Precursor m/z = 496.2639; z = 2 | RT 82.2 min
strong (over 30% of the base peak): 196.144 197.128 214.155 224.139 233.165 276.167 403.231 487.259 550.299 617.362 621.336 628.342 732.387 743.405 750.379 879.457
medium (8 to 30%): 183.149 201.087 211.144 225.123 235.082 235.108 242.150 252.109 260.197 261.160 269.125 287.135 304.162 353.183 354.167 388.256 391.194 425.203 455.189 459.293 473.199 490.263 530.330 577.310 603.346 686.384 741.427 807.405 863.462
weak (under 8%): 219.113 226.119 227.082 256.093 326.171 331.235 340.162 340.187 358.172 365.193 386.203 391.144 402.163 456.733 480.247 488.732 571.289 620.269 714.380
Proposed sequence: QLEAFVER - 99%
Mods: none; Monoisotopic mass: 990.5134 Da; From protein: Methionine--tRNA ligase (metG, P59077); Species: Chlorobaculum tepidum; Observed mass: 990.513 Da
Marked peaks: 304.162 is y2, 403.231 is y3, 550.299 is y4, 621.336 is y5, 750.379 is y6, 863.462 is y7, 242.150 is b2, 287.135 is y2-17, 386.203 is y3-17, 224.139 is b2-18, 225.123 is b2-17, 353.183 is b3-18, 354.167 is b3-17, 425.203 is b4-17, 571.289 is b5-18, 214.155 is a2, 487.259 is precursor-18^2
Probably co-isolated: IFDSAAGAIK (2+), giving 260.197 is y2, 261.160 is b2, 331.235 is y3, 388.256 is y4, 459.293 is y5, 530.330 is y6, 617.362 is y7, 732.387 is y8, 879.457 is y9

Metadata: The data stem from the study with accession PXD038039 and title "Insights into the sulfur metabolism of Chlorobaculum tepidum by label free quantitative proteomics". Material from Chlorobaculum tepidum TLS was analysed. Conditions of this sample: material: whole cell lysate; time: 40 hours post incubation. The peptides come from proteins digested with trypsin. Fragmentation technique: HCD.